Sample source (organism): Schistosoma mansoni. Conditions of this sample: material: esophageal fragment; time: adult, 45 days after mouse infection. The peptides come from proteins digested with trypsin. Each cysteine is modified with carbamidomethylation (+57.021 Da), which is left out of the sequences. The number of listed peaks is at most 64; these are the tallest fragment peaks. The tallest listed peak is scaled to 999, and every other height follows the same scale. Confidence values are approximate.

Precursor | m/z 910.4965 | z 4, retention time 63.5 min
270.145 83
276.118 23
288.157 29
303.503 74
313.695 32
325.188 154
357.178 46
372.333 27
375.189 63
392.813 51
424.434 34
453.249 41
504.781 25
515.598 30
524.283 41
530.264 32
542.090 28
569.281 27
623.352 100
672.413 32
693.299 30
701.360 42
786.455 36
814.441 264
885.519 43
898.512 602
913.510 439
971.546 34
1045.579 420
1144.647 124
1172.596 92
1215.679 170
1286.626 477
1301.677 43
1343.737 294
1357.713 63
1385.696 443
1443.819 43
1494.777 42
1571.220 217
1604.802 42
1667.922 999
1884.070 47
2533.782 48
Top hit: IRQESSLVGSDGGVLSSTVVPQVQAVFPEGALQKR [90%]
Matched intensity: 84%; Order not fixed by the main ion series: I1-S6, G9-D11, L15-V20, P21-V23, P28-E29, G30-R35
Identified fragments: int SSL-H2O = 270.145 | int SST = 276.118 | int SSL = 288.157 | int VPQ = 325.188 | int SSTV = 375.189 | int PQVQ = 453.249 | int PQVQA = 524.283 | int PQVQAV = 623.352 | y6 = 672.413 | b6 = 701.360 | b7 = 814.441 | a8 = 885.519 | y8 = 898.512 | b8 = 913.510 | y9 = 1045.579 | y10 = 1144.647 | b11 = 1172.596 | y11 = 1215.679 | b13 = 1286.626 | y12 = 1343.737 | a14 = 1357.713 | b14 = 1385.696 | y15 = 1667.922